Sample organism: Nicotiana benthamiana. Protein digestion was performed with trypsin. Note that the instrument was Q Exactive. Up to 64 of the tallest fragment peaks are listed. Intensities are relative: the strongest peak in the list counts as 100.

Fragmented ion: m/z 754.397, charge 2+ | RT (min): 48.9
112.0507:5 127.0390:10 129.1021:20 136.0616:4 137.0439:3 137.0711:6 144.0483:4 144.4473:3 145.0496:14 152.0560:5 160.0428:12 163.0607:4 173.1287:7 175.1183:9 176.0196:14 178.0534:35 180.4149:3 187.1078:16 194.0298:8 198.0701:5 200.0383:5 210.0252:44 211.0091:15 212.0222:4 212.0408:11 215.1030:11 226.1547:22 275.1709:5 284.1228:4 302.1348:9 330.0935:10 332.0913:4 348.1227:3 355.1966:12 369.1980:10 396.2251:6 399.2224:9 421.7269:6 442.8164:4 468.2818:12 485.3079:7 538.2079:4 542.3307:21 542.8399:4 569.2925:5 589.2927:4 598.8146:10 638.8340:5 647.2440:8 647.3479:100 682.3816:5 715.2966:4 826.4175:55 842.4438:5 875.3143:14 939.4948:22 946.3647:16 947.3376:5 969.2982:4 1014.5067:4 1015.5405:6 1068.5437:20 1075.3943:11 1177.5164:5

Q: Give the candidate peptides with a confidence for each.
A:
1. VDPKELPQNSPQR, probability 0.99

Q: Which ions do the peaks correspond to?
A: y1 at 175.12, a2 at 187.11, b2 at 215.10, int PKE at 355.20, int PKEL at 468.28, b5 at 569.29, y10++ at 598.81, y11-NH3++ at 638.83, y11++ at 647.35, b6 at 682.38, y7 at 826.42, y8 at 939.49, y9 at 1068.54

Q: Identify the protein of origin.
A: Ribonuclease III domain-containing protein RNC1, chloroplastic (LOC104221608, A0A1U7W9S4, Nicotiana sylvestris), residues 47 to 59 (other genes whose proteins hold it: 2).

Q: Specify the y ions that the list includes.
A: y1, y7, y8, y9, y10 and y11.

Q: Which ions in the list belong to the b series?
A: b2, b5 and b6.

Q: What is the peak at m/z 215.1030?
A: m/z 215.1030 = b2; the first 2 residues (VD), charge 1+.